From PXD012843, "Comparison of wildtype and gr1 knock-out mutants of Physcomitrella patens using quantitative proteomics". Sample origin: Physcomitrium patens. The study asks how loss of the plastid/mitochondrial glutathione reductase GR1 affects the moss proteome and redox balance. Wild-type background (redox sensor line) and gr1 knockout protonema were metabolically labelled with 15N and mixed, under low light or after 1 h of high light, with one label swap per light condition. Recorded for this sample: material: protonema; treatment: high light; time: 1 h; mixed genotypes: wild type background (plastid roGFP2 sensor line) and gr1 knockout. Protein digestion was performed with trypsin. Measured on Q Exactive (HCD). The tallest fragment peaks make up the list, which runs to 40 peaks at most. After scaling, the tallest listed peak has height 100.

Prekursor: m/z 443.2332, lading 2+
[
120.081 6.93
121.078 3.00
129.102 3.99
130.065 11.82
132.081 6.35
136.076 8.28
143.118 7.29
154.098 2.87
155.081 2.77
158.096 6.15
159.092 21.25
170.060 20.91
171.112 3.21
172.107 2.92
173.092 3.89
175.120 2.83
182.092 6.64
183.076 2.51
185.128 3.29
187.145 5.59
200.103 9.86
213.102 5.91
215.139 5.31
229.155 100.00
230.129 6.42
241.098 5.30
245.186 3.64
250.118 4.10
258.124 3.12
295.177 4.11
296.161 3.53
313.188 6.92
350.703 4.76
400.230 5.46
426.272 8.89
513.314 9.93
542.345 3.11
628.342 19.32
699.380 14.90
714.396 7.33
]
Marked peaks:
y(2)-H2O: 155.081
W immonium: 159.092
y(2): 173.092
a(2): 230.129
b(2): 258.124
y(4): 400.230
y(5): 513.314
y(6): 628.342
y(7): 699.380
Candidates, best first:
1. WADIARPG: almost certain, 99%
Elemental formula: C40H60N12O11 | Calculated mass: 884.4505 Da | Precursor error: +1.6 ppm | Matched intensity: 24% | Bond coverage: 5 of 7 | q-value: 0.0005 | Specificity: one end was not made by the enzyme